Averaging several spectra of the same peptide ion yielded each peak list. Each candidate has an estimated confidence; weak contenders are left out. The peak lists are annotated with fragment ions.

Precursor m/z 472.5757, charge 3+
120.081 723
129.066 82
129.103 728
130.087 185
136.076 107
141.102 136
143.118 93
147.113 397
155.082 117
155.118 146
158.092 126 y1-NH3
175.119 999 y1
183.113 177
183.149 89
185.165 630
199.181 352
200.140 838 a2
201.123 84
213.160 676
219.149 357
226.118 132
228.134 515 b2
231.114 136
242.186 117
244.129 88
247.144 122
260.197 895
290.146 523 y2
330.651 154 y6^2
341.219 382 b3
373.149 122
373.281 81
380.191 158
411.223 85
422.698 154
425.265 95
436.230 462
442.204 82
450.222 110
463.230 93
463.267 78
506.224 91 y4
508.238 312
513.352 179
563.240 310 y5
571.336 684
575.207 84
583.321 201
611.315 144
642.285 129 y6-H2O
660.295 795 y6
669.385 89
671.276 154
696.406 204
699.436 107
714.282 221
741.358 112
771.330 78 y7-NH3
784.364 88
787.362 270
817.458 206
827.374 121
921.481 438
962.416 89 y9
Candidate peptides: {"NIILSSQPGTDDR": "99%"}
PTMs: none; Formula: C58H98N18O23; Theoretical neutral mass: 1414.7052 Da; Bonds covered: 8 of 12; Stretches of unproven order: N1-I2, S5-Q7, T10-D11

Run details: Origin (species): Escherichia coli. Frag. method: HCD.